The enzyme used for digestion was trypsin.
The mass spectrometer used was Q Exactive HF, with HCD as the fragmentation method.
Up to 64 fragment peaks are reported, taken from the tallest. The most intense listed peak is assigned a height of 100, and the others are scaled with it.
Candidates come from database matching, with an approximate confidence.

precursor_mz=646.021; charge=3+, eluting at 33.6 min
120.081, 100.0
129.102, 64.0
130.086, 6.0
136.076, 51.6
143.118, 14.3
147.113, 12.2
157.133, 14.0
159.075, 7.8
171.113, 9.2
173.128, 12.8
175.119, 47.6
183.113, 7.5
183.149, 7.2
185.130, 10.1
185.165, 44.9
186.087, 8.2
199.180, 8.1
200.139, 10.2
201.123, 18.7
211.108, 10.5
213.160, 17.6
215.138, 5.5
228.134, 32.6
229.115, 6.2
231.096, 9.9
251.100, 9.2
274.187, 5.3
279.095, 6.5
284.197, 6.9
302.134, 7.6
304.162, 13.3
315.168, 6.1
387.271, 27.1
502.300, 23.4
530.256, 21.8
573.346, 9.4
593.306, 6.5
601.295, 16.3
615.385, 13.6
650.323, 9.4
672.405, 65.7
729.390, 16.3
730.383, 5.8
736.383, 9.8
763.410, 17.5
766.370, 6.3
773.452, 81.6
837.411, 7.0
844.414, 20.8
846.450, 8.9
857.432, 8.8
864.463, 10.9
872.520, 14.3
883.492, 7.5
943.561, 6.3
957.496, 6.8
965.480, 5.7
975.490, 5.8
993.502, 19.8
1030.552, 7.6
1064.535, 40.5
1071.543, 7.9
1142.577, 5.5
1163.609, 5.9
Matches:
1) VQVEHGITEAVTGIDLVR (almost certain, 99%)
Molecular formula: C84H142N24O28
Monoisotopic mass: 1935.0425 Da
Intensity explained: 56%
Bonds covered: 14 of 17
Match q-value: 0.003
Order not fixed by the main ion series: V1-Q2, V3-H5
Marked peaks: 143.118 internal GI-28, 159.075 internal TG, 171.113 internal GI, 173.128 internal VT-28, 175.119 y1, 183.113 internal VT-18, 185.165 internal LV-28, 200.139 a2, 201.123 internal VT, 211.108 b2-17, 213.160 internal LV, 215.138 internal IT, 228.134 b2, 231.096 internal TE, 274.187 y2, 302.134 internal TEA, 387.271 y3, 502.300 y4, 593.306 b5, 615.385 y5, 650.323 b6, 672.405 y6, 763.410 b7, 773.452 y7, 846.450 b8-18, 864.463 b8, 872.520 y8, 943.561 y9, 975.490 b9-18, 993.502 b9, 1064.535 b10, 1163.609 b11